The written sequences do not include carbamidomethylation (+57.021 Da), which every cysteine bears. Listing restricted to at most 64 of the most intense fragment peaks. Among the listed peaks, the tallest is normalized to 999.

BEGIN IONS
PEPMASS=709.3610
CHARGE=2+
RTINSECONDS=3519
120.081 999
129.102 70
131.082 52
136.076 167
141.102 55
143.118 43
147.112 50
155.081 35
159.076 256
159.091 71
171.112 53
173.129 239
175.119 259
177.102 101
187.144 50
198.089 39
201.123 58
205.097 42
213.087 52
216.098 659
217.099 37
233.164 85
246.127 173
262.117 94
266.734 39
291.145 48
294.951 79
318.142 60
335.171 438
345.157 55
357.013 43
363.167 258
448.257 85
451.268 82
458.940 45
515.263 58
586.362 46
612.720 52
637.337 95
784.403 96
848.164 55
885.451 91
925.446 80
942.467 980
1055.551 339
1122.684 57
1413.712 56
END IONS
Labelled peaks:
  175.12 y1 +R
  451.27 y3 +YI
  637.34 y5 +AD
  784.40 y6 +F
  885.45 y7 +T
  942.47 y8 +G
  1055.55 y9 +L
  159.08 b2 +TG
  216.10 b3 +G
  363.17 b4 +F
  925.45 y8-NH3
  198.09 b3-H2O
  345.16 b4-H2O
  515.26 b6-H2O
  131.08 a2
  335.17 a4
  143.12 int. LG-CO
  171.11 int. LG
  177.10 int. GF-CO
  205.10 int. GF
  262.12 int. GGF
  120.08 F immonium
  136.08 Y immonium
Peptide call: TGGFLGTFADYIR
How sure: very strong, 99%
Alternatives: none
Mods: none; Matched intensity: 76%; Cleavages seen: 9 of 12; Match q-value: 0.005; Taxon: Homo sapiens; Neutral mass: 1416.707 Da; Peptide ends: one end was not made by the enzyme; Order not shown by the fragments: T1-G2, A9-D10, Y11-I12

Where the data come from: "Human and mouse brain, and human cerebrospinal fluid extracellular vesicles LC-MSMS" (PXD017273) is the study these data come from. Organisms in this study: Homo sapiens and Mus musculus. Sample conditions: material: cerebrospinal fluid extracellular vesicles; extract: phosphatidylserine affinity capture (MagCapture), in-gel digestion. Peptides were produced with trypsin as the protease. Instrument and fragmentation method: Q Exactive HF, HCD.